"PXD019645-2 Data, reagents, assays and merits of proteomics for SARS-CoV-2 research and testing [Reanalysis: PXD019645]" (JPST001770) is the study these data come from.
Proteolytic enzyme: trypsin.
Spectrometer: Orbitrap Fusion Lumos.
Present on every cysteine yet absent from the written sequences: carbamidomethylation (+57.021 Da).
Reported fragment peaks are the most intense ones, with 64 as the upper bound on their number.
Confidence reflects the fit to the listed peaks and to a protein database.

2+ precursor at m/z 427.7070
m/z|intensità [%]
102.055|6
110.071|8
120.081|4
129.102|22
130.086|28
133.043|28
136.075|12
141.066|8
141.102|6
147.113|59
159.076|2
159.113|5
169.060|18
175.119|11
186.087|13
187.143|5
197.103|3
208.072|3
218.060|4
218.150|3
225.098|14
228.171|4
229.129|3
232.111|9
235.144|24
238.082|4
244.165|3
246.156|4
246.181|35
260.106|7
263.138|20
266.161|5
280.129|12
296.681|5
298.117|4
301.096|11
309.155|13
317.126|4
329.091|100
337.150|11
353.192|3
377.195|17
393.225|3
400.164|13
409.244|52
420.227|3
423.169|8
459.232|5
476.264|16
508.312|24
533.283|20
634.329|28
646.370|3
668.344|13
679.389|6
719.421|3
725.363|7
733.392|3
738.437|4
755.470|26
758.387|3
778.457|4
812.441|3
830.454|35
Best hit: EGCVYVK [secure]
Elemental formula: C37H59N9O12S; Intensity explained: 58%; Cleavages seen: 6 of 6; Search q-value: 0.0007; Order taken from the database: none
Peak labels: a1 102.055 | y1-H2O 129.102 | y1-NH3 130.086 | immonium C(cam) 133.043 | immonium Y 136.075 | y1 147.113 | a2 159.076 | b2-H2O 169.060 | GC internal 218.060 | y2-H2O 228.171 | CV-CO internal 232.111 | VY-CO internal 235.144 | y2 246.181 | CV internal 260.106 | VY internal 263.138 | GCV internal 317.126 | b3-H2O 329.091 | y3 409.244 | CVY internal 423.169 | y4 508.312 | y5 668.344 | y6 725.363
Apparently also in the isolation window: VSHKPSGLVMAR (3+), giving y1 175.119 | y2 246.156 | y3 377.195 | y4 476.264 | y6 646.370 | y8 830.454